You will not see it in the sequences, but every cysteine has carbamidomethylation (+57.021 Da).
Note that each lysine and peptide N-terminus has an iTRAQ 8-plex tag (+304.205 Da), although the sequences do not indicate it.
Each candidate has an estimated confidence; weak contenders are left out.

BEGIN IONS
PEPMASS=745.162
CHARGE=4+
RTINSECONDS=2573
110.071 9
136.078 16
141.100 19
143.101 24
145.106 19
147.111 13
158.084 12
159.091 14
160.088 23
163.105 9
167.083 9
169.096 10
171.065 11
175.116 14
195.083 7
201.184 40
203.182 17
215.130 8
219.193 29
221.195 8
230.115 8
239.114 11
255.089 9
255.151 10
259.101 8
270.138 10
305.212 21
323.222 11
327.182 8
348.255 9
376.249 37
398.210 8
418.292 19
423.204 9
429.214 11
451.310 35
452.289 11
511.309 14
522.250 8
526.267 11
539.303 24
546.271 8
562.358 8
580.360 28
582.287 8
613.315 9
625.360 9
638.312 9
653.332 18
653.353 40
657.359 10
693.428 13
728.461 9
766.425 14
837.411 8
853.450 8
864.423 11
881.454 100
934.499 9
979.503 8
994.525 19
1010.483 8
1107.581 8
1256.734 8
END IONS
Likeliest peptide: AYNIDIPATQQTTHIEALLEK
Match confidence: probable, 90%
Alternatives: none close
Share of listed intensity explained: 40%
Cleavages seen: 10 of 20
Measured neutral mass: 2976.619 Da
Assigned peaks: 110.071 is H immonium, 136.078 is Y immonium, 348.255 is a1, 376.249 is b1, 451.310 is y1, 511.309 is a2, 539.303 is b2, 562.358 is y2-H2O, 580.360 is y2, 625.360 is a3, 653.353 is b3, 693.428 is y3, 766.425 is b4, 864.423 is b5-NH3, 881.454 is b5, 994.525 is b6, 1256.734 is y8

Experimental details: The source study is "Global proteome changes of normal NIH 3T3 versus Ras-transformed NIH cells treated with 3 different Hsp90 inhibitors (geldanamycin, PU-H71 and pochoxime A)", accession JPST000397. Sample: Mus musculus. Sample details: material: cultured fibroblast cells; time: 24 h treatment; medium: DMEM with 10% fetal bovine serum; mixed in run: normal NIH-3T3 and Ras-transformed NIH-3T3 cells treated with vehicle (DMSO), geldanamycin, PU-H71 or pochoxime A. Digestion of the proteins employed trypsin. Instrument: TripleTOF 5600.